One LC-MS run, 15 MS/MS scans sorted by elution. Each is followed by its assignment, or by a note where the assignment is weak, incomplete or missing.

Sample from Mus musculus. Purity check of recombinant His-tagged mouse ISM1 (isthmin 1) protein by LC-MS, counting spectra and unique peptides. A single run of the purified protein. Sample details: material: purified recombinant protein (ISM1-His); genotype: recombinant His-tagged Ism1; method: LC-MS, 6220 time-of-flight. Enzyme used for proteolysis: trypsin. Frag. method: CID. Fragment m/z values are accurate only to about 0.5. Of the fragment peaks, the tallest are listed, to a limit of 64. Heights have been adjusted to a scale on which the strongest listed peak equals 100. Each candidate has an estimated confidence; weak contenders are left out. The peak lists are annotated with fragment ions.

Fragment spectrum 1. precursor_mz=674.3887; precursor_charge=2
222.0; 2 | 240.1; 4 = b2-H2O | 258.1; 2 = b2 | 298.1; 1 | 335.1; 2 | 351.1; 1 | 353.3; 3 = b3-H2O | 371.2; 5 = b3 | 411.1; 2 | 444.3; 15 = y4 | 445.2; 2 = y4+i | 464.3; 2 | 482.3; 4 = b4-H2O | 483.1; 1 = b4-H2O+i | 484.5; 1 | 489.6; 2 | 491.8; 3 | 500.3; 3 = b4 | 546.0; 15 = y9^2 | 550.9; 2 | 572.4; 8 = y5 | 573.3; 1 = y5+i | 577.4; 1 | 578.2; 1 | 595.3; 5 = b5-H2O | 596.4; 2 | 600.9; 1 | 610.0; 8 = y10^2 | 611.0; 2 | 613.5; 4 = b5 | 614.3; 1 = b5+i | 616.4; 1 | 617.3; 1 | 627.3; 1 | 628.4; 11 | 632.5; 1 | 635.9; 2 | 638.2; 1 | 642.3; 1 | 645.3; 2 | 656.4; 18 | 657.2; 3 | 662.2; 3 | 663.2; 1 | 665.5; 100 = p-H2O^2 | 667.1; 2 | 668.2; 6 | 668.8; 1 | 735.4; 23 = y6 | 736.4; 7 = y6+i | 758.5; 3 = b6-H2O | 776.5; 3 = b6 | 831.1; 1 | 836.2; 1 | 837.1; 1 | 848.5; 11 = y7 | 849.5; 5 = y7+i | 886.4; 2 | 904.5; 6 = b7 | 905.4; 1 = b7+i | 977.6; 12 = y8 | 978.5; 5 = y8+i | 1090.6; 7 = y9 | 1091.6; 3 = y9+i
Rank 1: EKLEIYKPTAR
Match probability: 0.99
Other candidates: none close
Bonds covered: 7 of 10; Neutral mass: 1346.763 Da

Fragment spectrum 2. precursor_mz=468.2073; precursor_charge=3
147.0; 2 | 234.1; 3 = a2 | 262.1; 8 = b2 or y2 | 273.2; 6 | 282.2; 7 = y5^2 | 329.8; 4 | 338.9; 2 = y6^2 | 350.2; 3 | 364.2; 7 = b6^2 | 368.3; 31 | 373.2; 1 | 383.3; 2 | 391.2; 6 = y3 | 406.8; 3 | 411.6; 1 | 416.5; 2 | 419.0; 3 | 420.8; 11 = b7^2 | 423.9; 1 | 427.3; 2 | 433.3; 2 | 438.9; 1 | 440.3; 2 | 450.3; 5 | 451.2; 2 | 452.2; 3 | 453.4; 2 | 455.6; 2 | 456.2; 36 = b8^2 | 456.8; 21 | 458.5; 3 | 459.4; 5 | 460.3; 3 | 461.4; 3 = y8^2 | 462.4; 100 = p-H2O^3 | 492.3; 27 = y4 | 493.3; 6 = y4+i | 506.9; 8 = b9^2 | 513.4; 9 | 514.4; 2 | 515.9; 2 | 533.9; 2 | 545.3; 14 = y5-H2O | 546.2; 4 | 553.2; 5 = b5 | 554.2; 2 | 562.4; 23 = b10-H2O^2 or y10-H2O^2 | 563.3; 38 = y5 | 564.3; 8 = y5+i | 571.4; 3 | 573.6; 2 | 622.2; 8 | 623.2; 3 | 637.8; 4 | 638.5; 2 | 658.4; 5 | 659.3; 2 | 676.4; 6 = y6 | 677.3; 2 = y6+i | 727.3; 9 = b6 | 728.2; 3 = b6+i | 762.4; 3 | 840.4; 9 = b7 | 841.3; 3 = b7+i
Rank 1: SC[+71.0371]GYAC[+71.0371]IATESR
Match probability: 0.90
Other candidates: none close
Neutral mass: 1401.600 Da

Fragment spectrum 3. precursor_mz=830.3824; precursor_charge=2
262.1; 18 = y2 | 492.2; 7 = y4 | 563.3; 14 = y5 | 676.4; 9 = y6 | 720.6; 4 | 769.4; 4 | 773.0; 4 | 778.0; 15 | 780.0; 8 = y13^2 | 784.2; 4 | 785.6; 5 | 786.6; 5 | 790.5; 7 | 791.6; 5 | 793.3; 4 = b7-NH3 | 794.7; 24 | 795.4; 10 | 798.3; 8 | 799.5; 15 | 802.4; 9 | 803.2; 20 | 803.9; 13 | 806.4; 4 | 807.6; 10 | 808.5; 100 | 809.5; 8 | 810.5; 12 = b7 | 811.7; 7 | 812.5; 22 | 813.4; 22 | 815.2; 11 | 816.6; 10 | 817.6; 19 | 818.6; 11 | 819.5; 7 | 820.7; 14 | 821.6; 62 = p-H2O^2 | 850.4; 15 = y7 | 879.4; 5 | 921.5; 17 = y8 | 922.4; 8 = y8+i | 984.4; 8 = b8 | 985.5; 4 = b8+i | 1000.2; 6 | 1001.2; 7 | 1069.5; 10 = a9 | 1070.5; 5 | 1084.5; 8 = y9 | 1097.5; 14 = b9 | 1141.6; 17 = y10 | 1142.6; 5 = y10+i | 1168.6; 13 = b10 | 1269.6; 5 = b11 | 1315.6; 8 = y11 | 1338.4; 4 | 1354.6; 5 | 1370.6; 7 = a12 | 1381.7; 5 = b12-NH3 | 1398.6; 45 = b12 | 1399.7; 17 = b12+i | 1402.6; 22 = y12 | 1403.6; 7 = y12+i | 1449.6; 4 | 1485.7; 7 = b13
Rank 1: TRSC[+71.0371]GYAC[+71.0371]IATESR
Match probability: 0.90
Other candidates: none close
Neutral mass: 1658.750 Da

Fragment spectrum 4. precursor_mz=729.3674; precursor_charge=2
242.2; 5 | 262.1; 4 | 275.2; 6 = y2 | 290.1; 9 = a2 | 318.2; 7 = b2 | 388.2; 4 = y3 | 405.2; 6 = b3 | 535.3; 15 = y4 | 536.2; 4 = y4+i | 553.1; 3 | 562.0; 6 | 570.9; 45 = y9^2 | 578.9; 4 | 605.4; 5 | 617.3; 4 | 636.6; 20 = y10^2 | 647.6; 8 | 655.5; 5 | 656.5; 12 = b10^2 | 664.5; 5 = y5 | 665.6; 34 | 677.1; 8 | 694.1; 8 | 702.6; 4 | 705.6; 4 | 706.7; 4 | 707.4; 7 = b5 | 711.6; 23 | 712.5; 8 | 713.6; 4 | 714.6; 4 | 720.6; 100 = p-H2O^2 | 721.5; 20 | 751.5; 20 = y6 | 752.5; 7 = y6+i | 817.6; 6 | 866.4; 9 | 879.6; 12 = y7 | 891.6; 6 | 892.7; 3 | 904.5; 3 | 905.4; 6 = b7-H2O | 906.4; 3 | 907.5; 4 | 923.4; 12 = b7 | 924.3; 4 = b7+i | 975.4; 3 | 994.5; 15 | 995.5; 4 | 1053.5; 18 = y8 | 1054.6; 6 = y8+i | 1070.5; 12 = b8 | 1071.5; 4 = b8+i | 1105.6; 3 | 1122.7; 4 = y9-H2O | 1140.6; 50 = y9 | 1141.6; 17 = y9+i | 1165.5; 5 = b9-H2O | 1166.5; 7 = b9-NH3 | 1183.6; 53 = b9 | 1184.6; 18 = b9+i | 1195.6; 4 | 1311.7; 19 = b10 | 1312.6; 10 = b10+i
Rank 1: WMSC[+71.0371]KSEFLKK
Match probability: 0.90
Other candidates: none close
Neutral mass: 1456.720 Da

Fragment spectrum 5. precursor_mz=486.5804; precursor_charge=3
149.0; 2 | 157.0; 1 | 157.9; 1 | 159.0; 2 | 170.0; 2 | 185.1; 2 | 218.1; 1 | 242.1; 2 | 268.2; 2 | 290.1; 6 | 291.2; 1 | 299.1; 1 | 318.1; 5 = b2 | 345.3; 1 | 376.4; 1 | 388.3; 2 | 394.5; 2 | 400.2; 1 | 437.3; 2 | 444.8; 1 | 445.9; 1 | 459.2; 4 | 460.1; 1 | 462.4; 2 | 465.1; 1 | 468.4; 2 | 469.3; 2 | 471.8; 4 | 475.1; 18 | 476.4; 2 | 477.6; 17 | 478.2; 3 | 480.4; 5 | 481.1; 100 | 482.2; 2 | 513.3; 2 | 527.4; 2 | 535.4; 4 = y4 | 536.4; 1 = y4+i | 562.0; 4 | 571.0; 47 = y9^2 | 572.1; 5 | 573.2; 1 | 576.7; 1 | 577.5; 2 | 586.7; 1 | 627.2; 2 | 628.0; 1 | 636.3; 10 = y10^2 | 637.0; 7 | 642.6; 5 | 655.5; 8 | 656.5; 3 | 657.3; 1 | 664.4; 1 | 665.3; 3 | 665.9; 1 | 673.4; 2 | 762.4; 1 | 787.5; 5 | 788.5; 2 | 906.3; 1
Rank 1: WMSC[+71.0371]KSEFLKK
Match probability: 0.90
Other candidates: none close
Neutral mass: 1456.719 Da

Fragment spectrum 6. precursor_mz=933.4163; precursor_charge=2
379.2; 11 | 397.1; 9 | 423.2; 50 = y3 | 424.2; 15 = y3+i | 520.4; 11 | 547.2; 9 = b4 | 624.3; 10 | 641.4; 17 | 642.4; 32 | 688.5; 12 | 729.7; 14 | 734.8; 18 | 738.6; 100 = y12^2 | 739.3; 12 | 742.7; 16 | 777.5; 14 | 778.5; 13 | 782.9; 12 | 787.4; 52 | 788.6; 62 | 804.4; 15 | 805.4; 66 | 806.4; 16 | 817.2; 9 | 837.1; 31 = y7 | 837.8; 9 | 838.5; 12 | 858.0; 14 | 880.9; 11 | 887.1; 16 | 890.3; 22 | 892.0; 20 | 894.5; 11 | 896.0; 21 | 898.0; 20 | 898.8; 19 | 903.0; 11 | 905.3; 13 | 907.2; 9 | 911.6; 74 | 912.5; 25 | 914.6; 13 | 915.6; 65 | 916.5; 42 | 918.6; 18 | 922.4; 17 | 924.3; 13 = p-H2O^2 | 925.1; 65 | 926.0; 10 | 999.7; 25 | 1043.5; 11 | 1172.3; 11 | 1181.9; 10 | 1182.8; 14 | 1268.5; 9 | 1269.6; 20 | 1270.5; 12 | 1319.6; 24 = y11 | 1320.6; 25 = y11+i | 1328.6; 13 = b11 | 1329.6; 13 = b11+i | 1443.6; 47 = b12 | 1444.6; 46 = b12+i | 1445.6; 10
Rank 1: TC[+71.0371]DRPNC[+71.0371]PGIEDTFR
Match probability: 0.90
Other candidates: none close
Neutral mass: 1864.818 Da

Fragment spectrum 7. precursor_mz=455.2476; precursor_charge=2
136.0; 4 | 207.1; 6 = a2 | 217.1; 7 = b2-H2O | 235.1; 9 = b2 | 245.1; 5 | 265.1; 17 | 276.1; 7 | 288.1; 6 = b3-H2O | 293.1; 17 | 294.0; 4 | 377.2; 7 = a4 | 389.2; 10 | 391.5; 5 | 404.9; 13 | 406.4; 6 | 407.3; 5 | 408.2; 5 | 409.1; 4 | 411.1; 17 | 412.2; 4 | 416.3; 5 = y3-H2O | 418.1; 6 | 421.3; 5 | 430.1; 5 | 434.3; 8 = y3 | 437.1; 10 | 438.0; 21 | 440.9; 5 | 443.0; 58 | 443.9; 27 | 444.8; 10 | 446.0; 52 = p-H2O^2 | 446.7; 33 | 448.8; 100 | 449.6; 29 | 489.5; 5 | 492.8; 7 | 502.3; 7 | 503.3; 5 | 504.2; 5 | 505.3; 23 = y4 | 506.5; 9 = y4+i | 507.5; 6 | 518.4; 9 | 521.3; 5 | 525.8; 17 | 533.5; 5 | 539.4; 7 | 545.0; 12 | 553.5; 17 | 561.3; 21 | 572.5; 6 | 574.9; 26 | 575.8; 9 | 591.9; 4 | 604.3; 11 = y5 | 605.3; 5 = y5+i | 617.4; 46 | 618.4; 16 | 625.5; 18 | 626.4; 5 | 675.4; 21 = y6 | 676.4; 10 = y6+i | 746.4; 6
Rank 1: FSAVALC[+71.0371]K
Match probability: 0.60
Other candidates: none close
Neutral mass: 908.481 Da

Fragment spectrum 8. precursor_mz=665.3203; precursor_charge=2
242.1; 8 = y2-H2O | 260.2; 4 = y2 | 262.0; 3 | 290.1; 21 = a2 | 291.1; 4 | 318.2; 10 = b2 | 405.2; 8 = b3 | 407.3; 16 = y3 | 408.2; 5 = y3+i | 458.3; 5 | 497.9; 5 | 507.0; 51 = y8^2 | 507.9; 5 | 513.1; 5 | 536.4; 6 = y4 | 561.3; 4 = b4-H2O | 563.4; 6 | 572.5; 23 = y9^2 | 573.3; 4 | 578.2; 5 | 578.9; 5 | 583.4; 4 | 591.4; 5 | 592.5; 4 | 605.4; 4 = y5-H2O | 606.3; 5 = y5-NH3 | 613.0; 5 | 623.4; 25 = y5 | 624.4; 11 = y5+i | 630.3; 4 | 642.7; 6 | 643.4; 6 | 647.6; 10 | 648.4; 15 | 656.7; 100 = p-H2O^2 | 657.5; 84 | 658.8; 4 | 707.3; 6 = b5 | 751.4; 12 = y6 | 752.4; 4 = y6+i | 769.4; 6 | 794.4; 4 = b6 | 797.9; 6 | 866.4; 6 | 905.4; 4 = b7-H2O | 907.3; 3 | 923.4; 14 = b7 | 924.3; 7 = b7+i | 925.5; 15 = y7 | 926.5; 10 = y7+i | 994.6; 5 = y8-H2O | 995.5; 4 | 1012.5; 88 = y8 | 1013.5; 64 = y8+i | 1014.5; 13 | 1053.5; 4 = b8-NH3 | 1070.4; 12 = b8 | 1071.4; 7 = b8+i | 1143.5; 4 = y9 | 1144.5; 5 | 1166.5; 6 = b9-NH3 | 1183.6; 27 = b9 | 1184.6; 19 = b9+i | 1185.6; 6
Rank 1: WMSC[+71.0371]KSEFLK
Match probability: 0.90
Other candidates: none close
Neutral mass: 1328.626 Da

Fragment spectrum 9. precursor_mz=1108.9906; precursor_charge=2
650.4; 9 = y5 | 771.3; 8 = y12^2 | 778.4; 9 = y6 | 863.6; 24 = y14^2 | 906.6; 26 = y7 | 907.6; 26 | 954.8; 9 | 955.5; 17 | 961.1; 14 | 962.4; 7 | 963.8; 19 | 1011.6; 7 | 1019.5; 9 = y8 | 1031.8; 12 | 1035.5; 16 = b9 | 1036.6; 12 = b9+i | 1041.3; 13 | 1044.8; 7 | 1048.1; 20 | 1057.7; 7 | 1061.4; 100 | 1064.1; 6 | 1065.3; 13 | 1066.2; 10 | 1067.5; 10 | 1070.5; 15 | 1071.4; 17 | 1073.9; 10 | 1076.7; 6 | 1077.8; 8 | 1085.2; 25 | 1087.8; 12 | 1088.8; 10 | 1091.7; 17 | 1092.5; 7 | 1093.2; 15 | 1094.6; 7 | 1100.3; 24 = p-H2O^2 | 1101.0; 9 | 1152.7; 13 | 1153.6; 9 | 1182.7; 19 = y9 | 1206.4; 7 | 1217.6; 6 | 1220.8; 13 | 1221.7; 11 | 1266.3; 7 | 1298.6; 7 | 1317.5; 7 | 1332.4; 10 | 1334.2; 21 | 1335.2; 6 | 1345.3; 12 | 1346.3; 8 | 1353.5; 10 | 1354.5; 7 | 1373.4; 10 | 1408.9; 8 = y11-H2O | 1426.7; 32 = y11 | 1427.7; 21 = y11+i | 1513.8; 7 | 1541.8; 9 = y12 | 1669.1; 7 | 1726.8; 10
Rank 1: C[+71.0371]TESPSDEDYIKQFQEAR
Match probability: 0.90
Other candidates: none close
Neutral mass: 2215.967 Da

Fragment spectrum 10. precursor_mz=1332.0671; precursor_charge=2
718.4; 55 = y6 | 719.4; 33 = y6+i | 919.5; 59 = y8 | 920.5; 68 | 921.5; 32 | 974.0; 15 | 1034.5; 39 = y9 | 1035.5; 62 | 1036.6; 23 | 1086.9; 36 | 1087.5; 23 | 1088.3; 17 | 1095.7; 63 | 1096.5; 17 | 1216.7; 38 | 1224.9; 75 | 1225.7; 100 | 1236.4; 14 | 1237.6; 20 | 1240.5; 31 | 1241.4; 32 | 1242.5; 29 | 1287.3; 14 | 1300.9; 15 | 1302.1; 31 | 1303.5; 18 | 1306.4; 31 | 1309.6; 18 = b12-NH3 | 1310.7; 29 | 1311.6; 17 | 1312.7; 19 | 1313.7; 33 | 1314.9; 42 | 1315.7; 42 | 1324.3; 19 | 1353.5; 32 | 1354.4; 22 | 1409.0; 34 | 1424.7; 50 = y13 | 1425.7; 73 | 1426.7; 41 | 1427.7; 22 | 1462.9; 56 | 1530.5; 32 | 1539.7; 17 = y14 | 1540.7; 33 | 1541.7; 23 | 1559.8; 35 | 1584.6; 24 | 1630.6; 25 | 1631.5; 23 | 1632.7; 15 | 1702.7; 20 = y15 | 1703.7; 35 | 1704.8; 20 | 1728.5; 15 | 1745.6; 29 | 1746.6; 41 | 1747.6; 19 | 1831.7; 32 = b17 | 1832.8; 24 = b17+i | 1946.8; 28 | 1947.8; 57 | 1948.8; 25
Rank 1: TNSGDQDDKYDSTSDDSNFLSVPR
Match probability: 0.90
Other candidates: none close
Bonds covered: 7 of 23; Neutral mass: 2662.120 Da

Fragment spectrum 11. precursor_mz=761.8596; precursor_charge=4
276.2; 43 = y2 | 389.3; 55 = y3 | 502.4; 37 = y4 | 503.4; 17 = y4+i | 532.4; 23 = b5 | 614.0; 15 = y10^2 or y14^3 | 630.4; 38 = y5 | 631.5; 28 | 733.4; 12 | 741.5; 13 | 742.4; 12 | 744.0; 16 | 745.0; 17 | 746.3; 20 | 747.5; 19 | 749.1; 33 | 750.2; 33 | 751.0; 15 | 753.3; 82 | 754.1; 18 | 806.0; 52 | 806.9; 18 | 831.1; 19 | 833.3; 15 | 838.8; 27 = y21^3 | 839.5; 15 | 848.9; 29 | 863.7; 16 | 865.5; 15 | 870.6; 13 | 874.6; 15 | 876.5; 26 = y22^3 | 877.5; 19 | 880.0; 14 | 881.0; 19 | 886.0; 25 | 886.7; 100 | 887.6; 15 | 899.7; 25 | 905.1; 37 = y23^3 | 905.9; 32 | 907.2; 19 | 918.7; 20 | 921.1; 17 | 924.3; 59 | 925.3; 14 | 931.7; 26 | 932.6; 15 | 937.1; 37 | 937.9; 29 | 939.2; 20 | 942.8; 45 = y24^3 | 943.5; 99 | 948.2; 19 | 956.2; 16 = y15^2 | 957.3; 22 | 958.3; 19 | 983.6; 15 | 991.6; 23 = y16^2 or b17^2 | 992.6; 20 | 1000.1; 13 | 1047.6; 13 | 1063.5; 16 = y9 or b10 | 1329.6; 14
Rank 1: SMLSLESTTLAAQHC[+71.0371]C[+71.0371]YGDNM[+15.9949]QLITR
Match probability: 0.75
Other candidates: SM[+15.9949]LSLESTTLAAQHC[+71.0371]C[+71.0371]YGDNMQLITR (prob. 0.10)
Neutral mass: 3043.409 Da

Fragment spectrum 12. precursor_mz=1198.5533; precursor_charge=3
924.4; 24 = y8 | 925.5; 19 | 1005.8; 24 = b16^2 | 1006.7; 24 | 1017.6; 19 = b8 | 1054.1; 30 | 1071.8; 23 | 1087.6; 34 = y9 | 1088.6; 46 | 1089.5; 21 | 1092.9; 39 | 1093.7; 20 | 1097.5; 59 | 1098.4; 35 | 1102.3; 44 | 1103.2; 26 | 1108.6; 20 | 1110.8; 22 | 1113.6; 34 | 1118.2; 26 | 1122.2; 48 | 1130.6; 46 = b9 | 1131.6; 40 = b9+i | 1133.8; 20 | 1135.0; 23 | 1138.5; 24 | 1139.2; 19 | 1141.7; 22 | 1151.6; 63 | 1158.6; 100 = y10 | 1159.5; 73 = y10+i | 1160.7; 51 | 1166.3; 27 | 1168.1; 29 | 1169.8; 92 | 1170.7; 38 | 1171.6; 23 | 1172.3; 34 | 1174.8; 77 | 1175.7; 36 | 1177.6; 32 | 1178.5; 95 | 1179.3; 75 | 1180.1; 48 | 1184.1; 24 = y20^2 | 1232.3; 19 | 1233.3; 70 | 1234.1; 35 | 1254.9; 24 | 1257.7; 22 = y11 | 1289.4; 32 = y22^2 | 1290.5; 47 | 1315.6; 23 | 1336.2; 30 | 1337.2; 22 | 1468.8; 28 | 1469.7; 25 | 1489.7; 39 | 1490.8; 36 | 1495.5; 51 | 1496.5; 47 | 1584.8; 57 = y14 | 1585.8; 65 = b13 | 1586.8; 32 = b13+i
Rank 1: YM[+15.9949]HKVINDLPSC[+71.0371]PC[+71.0371]SYPTEVAYSTADIFDR
Match probability: 0.85
Other candidates: none close
Neutral mass: 3592.638 Da

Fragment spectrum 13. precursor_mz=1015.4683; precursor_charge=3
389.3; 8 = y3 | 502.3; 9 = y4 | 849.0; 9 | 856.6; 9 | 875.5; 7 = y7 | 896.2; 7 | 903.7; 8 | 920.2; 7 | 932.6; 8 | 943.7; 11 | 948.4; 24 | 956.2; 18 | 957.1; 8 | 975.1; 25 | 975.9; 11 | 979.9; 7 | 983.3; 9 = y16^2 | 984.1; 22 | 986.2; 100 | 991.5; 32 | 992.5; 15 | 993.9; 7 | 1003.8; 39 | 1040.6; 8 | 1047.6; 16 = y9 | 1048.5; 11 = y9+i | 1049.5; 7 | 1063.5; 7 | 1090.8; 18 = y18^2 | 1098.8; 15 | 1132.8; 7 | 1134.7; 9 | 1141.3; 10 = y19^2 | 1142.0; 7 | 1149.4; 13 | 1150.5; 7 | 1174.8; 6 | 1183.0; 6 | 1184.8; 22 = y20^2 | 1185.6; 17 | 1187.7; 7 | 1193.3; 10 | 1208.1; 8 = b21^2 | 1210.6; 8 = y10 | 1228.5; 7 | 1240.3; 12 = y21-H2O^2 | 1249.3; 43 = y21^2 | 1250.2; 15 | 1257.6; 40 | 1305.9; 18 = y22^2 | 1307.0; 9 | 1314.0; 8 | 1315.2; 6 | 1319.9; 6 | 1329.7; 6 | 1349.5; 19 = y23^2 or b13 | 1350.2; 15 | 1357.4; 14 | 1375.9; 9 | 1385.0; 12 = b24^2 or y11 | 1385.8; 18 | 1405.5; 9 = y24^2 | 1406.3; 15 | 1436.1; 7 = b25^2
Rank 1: SM[+15.9949]LSLESTTLAAQHC[+71.0371]C[+71.0371]YGDNMQLITR
Match probability: 0.75
Other candidates: SMLSLESTTLAAQH[+15.9949]C[+71.0371]C[+71.0371]YGDNMQLITR (prob. 0.10)
Neutral mass: 3043.383 Da

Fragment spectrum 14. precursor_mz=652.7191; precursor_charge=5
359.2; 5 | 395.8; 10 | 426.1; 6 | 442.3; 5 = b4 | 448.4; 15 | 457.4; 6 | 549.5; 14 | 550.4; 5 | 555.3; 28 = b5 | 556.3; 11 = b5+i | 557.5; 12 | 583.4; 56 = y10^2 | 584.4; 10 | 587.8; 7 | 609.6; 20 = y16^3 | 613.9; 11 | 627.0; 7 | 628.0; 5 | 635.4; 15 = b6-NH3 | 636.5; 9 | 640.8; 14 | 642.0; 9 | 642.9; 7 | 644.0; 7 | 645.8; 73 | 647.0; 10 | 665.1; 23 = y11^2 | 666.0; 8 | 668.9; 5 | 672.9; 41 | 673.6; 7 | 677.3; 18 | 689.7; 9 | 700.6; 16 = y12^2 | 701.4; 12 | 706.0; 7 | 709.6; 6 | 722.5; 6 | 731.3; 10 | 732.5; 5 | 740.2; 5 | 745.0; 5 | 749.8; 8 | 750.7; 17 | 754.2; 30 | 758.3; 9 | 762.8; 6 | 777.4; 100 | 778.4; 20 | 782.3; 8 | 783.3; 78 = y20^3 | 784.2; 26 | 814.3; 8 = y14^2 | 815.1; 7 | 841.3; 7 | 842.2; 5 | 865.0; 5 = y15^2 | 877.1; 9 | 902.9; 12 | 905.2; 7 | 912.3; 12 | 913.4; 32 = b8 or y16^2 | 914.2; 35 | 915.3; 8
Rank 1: VINDLPSC[+71.0371]PC[+71.0371]SYPTEVAYSTADIFDRIK
Match probability: 0.90
Other candidates: none close
Neutral mass: 3258.559 Da

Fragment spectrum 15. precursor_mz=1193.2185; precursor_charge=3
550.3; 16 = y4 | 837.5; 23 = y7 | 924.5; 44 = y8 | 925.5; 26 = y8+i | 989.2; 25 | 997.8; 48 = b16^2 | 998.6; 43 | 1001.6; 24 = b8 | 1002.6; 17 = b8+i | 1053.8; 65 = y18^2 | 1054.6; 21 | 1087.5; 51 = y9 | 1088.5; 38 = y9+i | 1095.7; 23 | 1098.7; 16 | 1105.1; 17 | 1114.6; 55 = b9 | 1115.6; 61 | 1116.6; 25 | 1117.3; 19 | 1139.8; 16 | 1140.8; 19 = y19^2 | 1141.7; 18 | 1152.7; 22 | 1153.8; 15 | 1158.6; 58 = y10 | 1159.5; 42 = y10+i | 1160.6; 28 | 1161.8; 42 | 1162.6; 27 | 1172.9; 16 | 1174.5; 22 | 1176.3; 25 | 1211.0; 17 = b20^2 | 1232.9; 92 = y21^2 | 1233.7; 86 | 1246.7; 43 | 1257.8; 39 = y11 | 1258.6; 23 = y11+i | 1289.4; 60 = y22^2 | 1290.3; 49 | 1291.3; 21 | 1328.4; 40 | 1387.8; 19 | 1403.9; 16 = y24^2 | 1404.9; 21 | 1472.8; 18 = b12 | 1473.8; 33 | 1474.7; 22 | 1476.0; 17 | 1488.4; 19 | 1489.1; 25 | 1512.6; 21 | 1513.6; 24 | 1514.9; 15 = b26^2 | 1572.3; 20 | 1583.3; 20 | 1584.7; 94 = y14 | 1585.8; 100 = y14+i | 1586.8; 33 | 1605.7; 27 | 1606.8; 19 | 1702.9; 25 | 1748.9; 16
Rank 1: YMHKVINDLPSC[+71.0371]PC[+71.0371]SYPTEVAYSTADIFDR
Match probability: 0.90
Other candidates: none close
Neutral mass: 3576.634 Da